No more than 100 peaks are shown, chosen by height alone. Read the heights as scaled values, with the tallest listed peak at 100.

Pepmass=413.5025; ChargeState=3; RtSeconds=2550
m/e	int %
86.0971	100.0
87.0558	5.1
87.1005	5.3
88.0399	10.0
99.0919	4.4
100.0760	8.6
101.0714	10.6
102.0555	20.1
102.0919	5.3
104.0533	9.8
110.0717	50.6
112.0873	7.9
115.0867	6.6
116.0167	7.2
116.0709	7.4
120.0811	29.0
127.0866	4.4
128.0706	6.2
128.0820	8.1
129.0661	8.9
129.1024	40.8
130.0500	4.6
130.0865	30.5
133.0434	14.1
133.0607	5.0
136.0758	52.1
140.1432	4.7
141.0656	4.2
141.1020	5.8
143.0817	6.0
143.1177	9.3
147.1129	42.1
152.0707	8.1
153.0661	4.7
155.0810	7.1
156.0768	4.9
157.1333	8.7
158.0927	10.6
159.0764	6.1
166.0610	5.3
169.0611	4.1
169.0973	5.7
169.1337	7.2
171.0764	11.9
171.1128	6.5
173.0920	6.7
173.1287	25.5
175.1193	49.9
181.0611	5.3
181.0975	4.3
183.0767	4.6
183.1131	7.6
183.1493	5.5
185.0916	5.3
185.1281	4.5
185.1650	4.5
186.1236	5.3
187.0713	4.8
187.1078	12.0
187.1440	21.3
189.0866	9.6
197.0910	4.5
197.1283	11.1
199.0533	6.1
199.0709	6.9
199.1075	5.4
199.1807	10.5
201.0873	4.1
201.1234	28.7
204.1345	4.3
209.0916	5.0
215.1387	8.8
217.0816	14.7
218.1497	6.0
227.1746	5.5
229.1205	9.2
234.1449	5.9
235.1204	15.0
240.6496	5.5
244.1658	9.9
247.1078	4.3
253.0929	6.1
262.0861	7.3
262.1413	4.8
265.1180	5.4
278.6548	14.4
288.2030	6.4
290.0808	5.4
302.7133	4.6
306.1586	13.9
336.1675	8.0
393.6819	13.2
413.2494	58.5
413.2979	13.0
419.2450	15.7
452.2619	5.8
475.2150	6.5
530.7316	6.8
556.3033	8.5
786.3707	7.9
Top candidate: C(cam)EYDDHIMR (high)
Bond coverage: 7 of 8
Source protein: NADH dehydrogenase [ubiquinone] 1 beta subcomplex subunit 7 (ndub-7, P90789)
Protein's organism: Caenorhabditis elegans
Precursor neutral mass: 1237.486 Da
Ions assigned:
- 86.0971: Imm-L/I
- 87.1005: Imm-L/I isotope
- 88.0399: Imm-D
- 102.0555: Imm-E
- 104.0533: Imm-M
- 110.0717: Imm-H
- 112.0873: Imm-R-NH3
- 133.0434: a1
- 136.0758: Imm-Y
- 158.0927: y1-NH3
- 175.1193: y1
- 262.0861: a2
- 278.6548: y4 2+
- 290.0808: b2
- 306.1586: y2
- 336.1675: y5 2+
- 393.6819: y6 2+
- 419.2450: y3
- 475.2150: y7 2+
- 530.7316: y8-H2O 2+
- 556.3033: y4

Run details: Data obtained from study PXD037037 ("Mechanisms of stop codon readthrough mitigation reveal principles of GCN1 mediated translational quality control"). Organisms in this study: Caenorhabditis elegans and Homo sapiens. The proteins had been digested by trypsin. Instrument: Q Exactive HF (fragmentation by HCD).